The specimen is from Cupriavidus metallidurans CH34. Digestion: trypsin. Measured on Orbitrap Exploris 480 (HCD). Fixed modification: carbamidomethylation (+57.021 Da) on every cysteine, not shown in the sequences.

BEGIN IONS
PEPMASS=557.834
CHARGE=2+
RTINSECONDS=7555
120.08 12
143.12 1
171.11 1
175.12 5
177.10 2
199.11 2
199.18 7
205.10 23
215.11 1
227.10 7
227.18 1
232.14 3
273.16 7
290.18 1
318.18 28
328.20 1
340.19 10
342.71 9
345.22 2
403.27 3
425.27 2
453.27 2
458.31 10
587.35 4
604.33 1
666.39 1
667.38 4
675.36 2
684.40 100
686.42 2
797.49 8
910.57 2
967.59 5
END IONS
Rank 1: FGLIPELIGR (prob. 99%)
Molecular formula: C53H87N13O13
Intensity explained: 93%
Backbone bonds with an ion: 9 of 9
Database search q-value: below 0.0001
Observed mass: 1113.653 Da
Residues whose order the peaks leave open: none
Annotated peaks:
120.08  imm F
143.12  int(GL-CO)
171.11  int(GL)
175.12  y1+
177.10  a2+
199.11  int(PE-CO)
199.18  int(LI-CO)
205.10  b2+
215.11  y2-NH3+
227.10  int(PE)
227.18  int(LI)
232.14  y2+
290.18  a3+
318.18  b3+
328.20  y3-NH3+
340.19  int(IPE)
342.71  y6++
345.22  y3+
453.27  int(LIPE)
458.31  y4+
587.35  y5+
666.39  y6-H2O+
667.38  y6-NH3+
684.40  y6+
797.49  y7+
910.57  y8+
967.59  y9+